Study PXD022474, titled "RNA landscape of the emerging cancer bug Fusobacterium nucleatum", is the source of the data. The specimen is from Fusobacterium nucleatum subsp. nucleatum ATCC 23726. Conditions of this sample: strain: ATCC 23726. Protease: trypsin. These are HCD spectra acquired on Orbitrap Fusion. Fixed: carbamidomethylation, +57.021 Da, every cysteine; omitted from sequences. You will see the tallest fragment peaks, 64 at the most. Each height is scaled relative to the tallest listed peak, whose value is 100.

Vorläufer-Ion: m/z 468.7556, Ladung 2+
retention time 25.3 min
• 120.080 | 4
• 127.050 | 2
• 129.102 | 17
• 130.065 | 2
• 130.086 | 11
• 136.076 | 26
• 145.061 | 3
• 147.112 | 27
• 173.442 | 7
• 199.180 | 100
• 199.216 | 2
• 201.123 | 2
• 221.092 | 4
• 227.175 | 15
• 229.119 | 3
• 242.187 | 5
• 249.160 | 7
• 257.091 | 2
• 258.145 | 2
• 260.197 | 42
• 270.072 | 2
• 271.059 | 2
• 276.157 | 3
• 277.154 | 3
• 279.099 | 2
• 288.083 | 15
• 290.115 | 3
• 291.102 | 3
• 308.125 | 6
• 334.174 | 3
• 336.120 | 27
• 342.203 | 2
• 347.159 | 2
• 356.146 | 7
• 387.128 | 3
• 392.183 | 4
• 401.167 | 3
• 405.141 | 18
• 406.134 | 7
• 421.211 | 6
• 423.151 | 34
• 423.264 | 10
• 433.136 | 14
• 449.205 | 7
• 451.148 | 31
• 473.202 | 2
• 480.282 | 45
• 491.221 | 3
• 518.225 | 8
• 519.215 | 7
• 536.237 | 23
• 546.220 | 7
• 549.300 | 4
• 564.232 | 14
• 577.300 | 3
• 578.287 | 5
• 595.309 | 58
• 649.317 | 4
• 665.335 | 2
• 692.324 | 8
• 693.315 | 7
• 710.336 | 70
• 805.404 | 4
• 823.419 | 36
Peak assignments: 147.112 is y1, 260.197 is y2, 423.264 is y3, 480.282 is y4, 595.309 is y5, 710.336 is y6, 823.419 is y7, 227.175 is b2, 342.203 is b3, 129.102 is y1-H2O, 130.086 is y1-NH3, 242.187 is y2-H2O, 578.287 is y5-NH3, 692.324 is y6-H2O, 693.315 is y6-NH3, 347.159 is y6-NH3++, 805.404 is y7-H2O, 199.180 is a2, 201.123 is internal LD-CO, 221.092 is internal GY, 229.119 is internal LD, 249.160 is internal YI-CO, 277.154 is internal YI, 288.083 is internal DN(deam)G, 334.174 is internal GYI, 336.120 is internal N(deam)GY, 401.167 is internal LDN(deam)G, 449.205 is internal N(deam)GYI, 451.148 is internal DN(deam)GY, 136.076 is Y immonium
Sequence: ILDN(deam)GYIK (very strong)
Modified residues: deamidation on N4
Calculated mass: 935.4964 Da
Bond coverage: 7 of 7
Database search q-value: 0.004
Protein match: M42 glutamyl aminopeptidase (yhfE, D5RA41)
Residues: 176-183
Order taken from the database: none